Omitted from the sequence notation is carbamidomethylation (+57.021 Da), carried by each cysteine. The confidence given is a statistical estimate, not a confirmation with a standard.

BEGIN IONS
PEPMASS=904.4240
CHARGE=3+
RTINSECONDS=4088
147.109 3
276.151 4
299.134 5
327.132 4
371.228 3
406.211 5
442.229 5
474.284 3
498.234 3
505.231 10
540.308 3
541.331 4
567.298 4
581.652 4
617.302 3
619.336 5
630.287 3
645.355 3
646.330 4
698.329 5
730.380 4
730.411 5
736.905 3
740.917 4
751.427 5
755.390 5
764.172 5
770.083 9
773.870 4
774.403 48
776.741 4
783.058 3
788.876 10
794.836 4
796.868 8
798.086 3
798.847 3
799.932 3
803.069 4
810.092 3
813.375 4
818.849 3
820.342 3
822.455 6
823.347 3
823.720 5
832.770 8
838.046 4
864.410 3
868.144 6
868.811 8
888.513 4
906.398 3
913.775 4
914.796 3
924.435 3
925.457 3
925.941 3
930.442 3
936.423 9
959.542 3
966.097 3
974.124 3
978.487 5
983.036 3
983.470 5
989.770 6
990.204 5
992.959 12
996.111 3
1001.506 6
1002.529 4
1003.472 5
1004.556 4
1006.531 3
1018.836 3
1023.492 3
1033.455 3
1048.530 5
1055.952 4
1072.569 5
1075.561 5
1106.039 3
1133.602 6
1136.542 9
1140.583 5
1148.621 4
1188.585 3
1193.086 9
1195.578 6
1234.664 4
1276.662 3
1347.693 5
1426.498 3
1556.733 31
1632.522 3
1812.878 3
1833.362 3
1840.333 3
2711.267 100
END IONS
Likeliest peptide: YYISSILPETSDSDFSLEEMKEK (fairly confident)
Monoisotopic mass: 2710.2571 Da; Precursor mass error: -2.6 ppm; Bonds covered: 6 of 22; Residues whose order the peaks leave open: S4-I6, P8-D14, F15-K21, E22-K23
Assignments: y2 = 276.151, a2 = 299.134, b2 = 327.132, y5-H2O = 646.330, b7-H2O = 822.455, y16^2+ = 936.423, y17^2+ = 992.959, b9-H2O = 1048.530, y20^2+ = 1136.542, y9 = 1140.583, y21^2+ = 1193.086

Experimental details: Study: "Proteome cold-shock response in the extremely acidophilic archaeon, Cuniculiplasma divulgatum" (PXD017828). Taxonomy: Cuniculiplasma divulgatum. Digestion: trypsin.